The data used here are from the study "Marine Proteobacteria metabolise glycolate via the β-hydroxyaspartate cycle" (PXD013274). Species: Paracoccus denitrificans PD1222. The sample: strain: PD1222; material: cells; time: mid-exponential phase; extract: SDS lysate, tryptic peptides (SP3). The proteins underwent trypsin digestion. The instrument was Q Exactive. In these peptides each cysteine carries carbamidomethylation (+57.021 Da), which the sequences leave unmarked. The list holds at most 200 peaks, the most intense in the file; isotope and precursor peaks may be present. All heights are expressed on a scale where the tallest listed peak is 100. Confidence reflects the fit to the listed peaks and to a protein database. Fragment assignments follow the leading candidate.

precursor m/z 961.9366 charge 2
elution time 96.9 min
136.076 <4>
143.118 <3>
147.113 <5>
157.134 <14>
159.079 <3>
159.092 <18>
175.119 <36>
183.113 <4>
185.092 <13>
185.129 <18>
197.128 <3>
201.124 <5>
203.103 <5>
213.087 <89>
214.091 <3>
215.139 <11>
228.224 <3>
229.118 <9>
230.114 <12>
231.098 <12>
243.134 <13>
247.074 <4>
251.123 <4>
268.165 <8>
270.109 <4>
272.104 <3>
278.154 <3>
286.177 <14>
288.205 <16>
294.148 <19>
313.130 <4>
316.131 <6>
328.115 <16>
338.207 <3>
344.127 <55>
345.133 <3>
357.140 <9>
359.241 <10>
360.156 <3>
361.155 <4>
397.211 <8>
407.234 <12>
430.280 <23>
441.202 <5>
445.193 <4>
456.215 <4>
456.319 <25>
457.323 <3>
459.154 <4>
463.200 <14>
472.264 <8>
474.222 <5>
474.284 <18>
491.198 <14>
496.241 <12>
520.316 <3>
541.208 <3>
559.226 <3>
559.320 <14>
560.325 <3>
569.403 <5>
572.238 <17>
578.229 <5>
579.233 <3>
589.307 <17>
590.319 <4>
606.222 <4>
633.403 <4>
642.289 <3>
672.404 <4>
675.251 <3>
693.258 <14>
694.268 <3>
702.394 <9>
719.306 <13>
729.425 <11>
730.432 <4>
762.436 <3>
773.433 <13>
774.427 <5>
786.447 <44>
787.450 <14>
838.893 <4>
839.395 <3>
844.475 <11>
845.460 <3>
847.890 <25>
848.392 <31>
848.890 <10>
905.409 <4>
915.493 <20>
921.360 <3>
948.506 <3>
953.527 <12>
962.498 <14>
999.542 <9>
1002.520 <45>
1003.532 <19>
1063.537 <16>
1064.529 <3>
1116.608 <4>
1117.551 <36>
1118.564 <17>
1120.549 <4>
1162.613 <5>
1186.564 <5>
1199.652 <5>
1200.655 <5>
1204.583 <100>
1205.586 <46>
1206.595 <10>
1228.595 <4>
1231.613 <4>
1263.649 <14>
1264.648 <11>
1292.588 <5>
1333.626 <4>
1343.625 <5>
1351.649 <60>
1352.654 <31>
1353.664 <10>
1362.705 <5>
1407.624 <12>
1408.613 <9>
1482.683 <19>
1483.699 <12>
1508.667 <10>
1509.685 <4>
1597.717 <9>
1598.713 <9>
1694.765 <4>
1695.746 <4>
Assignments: 157.134 (int(AL-CO)), 175.119 (y1+), 185.092 (int(DP-CO)), 185.129 (int(AL)), 201.124 (a2+), 213.087 (int(DP)), 214.091 (int(DP) isotope), 215.139 (int(LE-CO)), 229.118 (b2+), 243.134 (int(LE)), 247.074 (int(DM)), 288.205 (y2+), 328.115 (int(DPD)), 344.127 (int(PDM)), 345.133 (int(PDM) isotope), 359.241 (y3+), 430.280 (y4+), 441.202 (b4+), 459.154 (int(DPDM)), 491.198 (int(PDMF)), 559.320 (y5+), 560.325 (y5+ isotope), 572.238 (b5+), 578.229 (int(PDMFS)), 579.233 (int(PDMFS) isotope), 672.404 (y6+), 693.258 (int(PDMFSD)), 719.306 (b6+), 729.425 (y7+), 730.432 (y7+ isotope), 786.447 (y8+), 787.450 (y8+ isotope), 838.893 (y16-H2O++), 839.395 (y16-H2O++ isotope), 847.890 (y16++), 848.392 (y16++ isotope), 848.890 (y16++ 2nd isotope), 905.409 (y17++), 915.493 (y9+), 921.360 (b8+), 1002.520 (y10+), 1003.532 (y10+ isotope), 1117.551 (y11+), 1186.564 (y12-H2O+), 1204.583 (y12+), 1205.586 (y12+ isotope), 1206.595 (y12+ 2nd isotope), 1333.626 (y13-H2O+), 1351.649 (y13+), 1352.654 (y13+ isotope), 1353.664 (y13+ 2nd isotope), 1482.683 (y14+), 1483.699 (y14+ isotope), 1597.717 (y15+), 1598.713 (y15+ isotope), 1694.765 (y16+)
Likeliest peptide: LDPDMFSDSEGGLEAALR
Posterior probability: 0.90
PTMs: none | Mass error: -7.3 ppm | Bonds covered: 17 of 17 | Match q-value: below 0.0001